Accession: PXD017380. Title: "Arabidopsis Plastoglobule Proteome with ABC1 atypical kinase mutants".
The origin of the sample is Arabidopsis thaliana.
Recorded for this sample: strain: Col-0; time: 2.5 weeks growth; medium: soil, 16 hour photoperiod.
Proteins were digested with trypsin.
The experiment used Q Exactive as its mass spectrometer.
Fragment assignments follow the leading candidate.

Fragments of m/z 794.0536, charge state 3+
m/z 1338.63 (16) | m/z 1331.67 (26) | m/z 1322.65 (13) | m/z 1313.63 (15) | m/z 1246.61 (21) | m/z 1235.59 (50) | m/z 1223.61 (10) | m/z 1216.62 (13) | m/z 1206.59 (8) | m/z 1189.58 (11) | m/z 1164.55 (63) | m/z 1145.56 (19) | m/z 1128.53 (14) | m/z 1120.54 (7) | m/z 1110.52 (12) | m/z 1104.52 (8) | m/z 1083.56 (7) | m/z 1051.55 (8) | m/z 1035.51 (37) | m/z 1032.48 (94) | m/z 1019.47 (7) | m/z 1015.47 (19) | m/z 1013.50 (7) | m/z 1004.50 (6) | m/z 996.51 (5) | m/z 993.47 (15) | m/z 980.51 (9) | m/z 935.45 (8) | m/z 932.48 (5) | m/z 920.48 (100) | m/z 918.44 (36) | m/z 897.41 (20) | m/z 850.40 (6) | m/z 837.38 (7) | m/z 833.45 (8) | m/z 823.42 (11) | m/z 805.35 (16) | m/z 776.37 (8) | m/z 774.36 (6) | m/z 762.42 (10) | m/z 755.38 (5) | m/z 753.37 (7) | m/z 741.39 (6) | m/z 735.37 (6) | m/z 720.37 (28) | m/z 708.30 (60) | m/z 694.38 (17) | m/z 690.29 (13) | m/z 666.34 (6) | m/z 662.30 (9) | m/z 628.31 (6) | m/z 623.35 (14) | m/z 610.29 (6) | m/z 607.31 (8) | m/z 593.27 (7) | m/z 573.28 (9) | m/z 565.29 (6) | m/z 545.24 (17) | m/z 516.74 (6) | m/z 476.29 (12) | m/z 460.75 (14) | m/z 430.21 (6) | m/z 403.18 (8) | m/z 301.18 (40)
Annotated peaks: 623.35 = y5 | 694.38 = y6 +A | 823.42 = y7 +E | 920.48 = y8 +P | 460.75 = y8++ | 1035.51 = y9 +D | 1164.55 = y10 +E | 1235.59 = y11 +A | 593.27 = b6 | 708.30 = b7 +D | 805.35 = b8 +P | 918.44 = b9 +L | 1032.48 = b10 +N | 1145.56 = b11 +L | 1216.62 = b12 +A | 1331.67 = y12-NH3 | 666.34 = y12-NH3++ | 690.29 = b7-H2O | 1015.47 = b10-NH3 | 1128.53 = b11-NH3 | 545.24 = int PGGAFD
Putative IDs:
1. YPGGAFDPLNLAEDPEAFSELK, probability 0.85
2. PYGGAFDPLNLAEDPEAFSELK, probability 0.10
Two adjacent residues could be the other way round.
Modifications: none; Theoretical neutral mass: 2379.1271 Da; Precursor error: +5.0 ppm; Bonds covered: 12 of 21; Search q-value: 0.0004; Neutral mass: 2379.139 Da; Peptide ends: one end was not made by the enzyme; Order not fixed by the main ion series: Y1-F6, F18-K22